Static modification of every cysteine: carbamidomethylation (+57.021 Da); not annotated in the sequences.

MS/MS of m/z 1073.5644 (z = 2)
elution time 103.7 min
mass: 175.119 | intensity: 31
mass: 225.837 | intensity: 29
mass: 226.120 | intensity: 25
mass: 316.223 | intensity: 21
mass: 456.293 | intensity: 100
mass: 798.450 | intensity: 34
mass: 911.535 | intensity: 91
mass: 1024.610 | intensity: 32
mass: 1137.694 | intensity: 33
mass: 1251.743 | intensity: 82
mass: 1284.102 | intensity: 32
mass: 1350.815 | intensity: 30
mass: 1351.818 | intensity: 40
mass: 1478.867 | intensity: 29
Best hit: IDEM[Oxidation]YQVNLILDNLPAIR
Confidence: 0.99
Other contenders: -
Mods: oxidation on M4 | Elemental formula: C95H156N24O30S | Calculated monoisotopic mass: 2145.1140 Da | Mass error: +0.1 ppm | Observed mass: 2145.114 Da
Ion assignments:
175.12 y1
456.29 y4
798.45 y7
911.54 y8
1024.61 y9
1137.69 y10
1251.74 y11
1350.82 y12
1351.82 y12 iso1
1478.87 y13

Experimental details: The sample was taken from Solanum lycopersicum. Conditions of this sample: strain: Micro-Tom; material: stamens from 10 mm floral buds. The proteins were cleaved with trypsin. Measurements were performed with Q Exactive as the instrument.